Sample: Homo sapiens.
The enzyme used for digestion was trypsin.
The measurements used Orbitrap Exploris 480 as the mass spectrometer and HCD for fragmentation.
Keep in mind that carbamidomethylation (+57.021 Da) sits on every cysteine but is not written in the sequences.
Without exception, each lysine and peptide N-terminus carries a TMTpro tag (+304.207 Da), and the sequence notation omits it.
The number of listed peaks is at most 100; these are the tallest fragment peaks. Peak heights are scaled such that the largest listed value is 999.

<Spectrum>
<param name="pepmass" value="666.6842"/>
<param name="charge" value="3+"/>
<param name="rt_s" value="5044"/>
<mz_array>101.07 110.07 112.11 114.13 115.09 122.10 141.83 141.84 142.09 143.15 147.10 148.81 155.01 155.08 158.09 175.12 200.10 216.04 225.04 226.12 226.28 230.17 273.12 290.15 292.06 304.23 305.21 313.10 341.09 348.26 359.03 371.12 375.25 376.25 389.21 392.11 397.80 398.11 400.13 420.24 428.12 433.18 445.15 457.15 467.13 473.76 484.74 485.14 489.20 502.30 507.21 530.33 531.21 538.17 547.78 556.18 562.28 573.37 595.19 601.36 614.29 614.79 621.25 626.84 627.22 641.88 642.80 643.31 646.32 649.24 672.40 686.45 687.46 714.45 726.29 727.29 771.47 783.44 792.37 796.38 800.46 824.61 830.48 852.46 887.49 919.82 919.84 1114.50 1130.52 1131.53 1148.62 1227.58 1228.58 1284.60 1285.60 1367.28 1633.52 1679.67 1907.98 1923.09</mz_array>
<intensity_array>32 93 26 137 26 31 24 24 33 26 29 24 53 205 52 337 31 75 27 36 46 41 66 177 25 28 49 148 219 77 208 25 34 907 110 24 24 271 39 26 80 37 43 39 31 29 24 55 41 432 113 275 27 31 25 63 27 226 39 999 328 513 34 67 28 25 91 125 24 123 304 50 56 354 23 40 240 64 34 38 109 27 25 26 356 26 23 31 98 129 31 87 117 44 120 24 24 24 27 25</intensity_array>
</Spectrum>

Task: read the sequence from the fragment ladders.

For precursor m/z 666.6842 and charge 3+: neutral mass 1997.031 Da.

y ions read from the C-terminal end; the starting point is water plus a proton (19.018):
y1 175.12: +156.10 = R
y2 290.15: +115.03 = D
y3 389.21: +99.06 = V
y4 502.30: +113.09 = L/I
y6 672.40: +170.10 = a gap (could be A + V, or G + L/I, in either order)
y7 800.46: +128.06 = Q
y8 887.49: +87.03 = S
y9 1130.52: +243.03 = Y(+79.97)
y10 1227.58: +97.06 = P
y11 1284.60: +57.02 = G
From the last y ion to the intact peptide (MH+): 713.44 = an unread stretch

b series from the N-terminal end, starting value H+ (1.007):
b1 376.25: +375.24 = A with the terminal +304.21
b3 530.33: +154.08 = a gap (could be G + P, in either order)
b4 601.36: +71.03 = A
b5 714.45: +113.09 = L/I
b6 771.47: +57.02 = G

Sequence with mass gaps: A(154.08 Da)ALGPY(ph)SQ(170.10 Da)LVDR. L is written for L/I.

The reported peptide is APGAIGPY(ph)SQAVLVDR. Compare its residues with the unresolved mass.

- PG: calculated 154.074, observed 154.08
- AV: calculated 170.106, observed 170.10
Calculated mass 1997.031 Da; observed 1997.031 Da.

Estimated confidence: 99%
Identified fragments: y_1 (175.12); y_2 (290.15); y_3 (389.21); y_4 (502.30); y_6 (672.40); y_7 (800.46); y_8 (887.49); y_9 (1130.52); y_10 (1227.58); y_10^2+ (614.29); y_11 (1284.60); y_11^2+ (642.80); b_1 (376.25); b_3 (530.33); b_4 (601.36); b_5 (714.45); b_6 (771.47); y_1-NH3 (158.09); y_2-NH3 (273.12); y_7-NH3 (783.44); a_1 (348.26); a_4 (573.37); a_5 (686.45); int. PG (155.08); int. QA (200.10); int. PGA (226.12); int. PY(ph)-CO (313.10); int. PY(ph) (341.09); int. GPY(ph) (398.11); int. PY(ph)S (428.12); int. GPY(ph)S (485.14); int. PY(ph)SQ (556.18); int. PY(ph)SQA (627.22); int. PY(ph)SQAV (726.29); immonium Q (101.07); immonium Y(ph) (216.04); intact tag (305.21); y_11^2+ isotope (643.31); y_9 isotope (1131.53); y_10 isotope (1228.58)